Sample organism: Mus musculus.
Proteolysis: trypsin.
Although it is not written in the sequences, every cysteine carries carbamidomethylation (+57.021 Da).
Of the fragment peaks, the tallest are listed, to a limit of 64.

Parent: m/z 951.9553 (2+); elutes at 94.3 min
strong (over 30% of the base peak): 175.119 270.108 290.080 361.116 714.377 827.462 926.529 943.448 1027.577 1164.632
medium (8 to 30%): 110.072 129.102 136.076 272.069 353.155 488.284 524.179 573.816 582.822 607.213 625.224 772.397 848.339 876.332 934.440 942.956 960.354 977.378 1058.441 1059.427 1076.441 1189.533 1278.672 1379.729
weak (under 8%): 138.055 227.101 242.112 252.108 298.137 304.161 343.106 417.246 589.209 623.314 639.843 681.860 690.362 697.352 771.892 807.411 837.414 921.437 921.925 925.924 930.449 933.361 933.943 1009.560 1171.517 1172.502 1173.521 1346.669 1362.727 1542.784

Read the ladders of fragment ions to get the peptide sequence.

The precursor, m/z 951.9553 with charge state 2+, has neutral mass 1901.896 Da.

Start at 19.018 (water plus a proton) and follow the y series from the C-terminus:
y1 175.119: +156.101 = R
y2 304.161: +129.042 = E
y3 417.246: +113.085 = L/I
y4 488.284: +71.038 = A
y6 714.377: +226.093 = a gap consistent with E + P
y7 827.462: +113.085 = L/I
y8 926.529: +99.067 = V
y9 1027.577: +101.048 = T
y10 1164.632: +137.055 = H
y11 1278.672: +114.040 = N
y12 1379.729: +101.057 = T
y13 1542.784: +163.055 = Y
Last y ion to whole peptide (MH+): 360.12 = an unresolved gap

The b series goes from the N-terminus, and its starting value is a proton (1.007):
b2 290.080: +289.073 = a gap consistent with C(+57.02) + E
b3 361.116: +71.036 = A
b4 524.179: +163.063 = Y
b5 625.224: +101.045 = T
b7 876.332: +251.108 = a gap consistent with H + N
b8 977.378: +101.046 = T
b9 1076.441: +99.063 = V
b10 1189.533: +113.092 = L/I

Sequence with mass gaps: [289.073 Da]AYTNHTVL[226.093 Da]ALER. Read L as L or I.

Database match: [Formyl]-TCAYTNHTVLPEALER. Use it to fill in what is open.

The gap of 289.073 is [Formyl]-TC[Carbamidomethyl], calculated 289.073.
The gap of 226.093 is PE, calculated 226.095.
Whole peptide: calculated 1901.894 Da, measured 1901.896.

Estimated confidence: 0.85
Fragment assignments: 714.377 [y(6)]; 361.116 [b(3)]; 1027.577 [y(9)]; 827.462 [y(7)]; 943.448 [parent-NH3²⁺]; 926.529 [y(8)]; 175.119 [y(1)]; 290.080 [b(2)]; 1164.632 [y(10)]; 488.284 [y(4)]; 1379.729 [y(12)]; 1278.672 [y(11)]; 1189.533 [b(10)]; 524.179 [b(4)]; 110.072 [H immonium]; 942.956 [parent-H2O²⁺]; 876.332 [b(7)]; 977.378 [b(8)]; 1076.441 [b(9)]; 136.076 [Y immonium]; 625.224 [b(5)]; 1058.441 [b(9)-H2O]; 573.816 [y(10)-H2O²⁺]; 607.213 [b(5)-H2O]; 272.069 [b(2)-H2O]; 582.822 [y(10)²⁺]; 848.339 [a(7)]; 960.354 [b(8)-NH3]; 353.155 [int TNH]; 1059.427 [b(9)-NH3]; 298.137 [int PEA]; 690.362 [y(12)²⁺]; 1172.502 [b(10)-NH3]; 697.352 [y(6)-NH3]; 1542.784 [y(13)]; 807.411 [y(14)²⁺]; 227.101 [int PE]; 252.108 [int NH]; 639.843 [y(11)²⁺]; 304.161 [y(2)]; 771.892 [y(13)²⁺]; 417.246 [y(3)]; 681.860 [y(12)-NH3²⁺]; 343.106 [b(3)-H2O]; 1171.517 [b(10)-H2O]; 1009.560 [y(9)-H2O]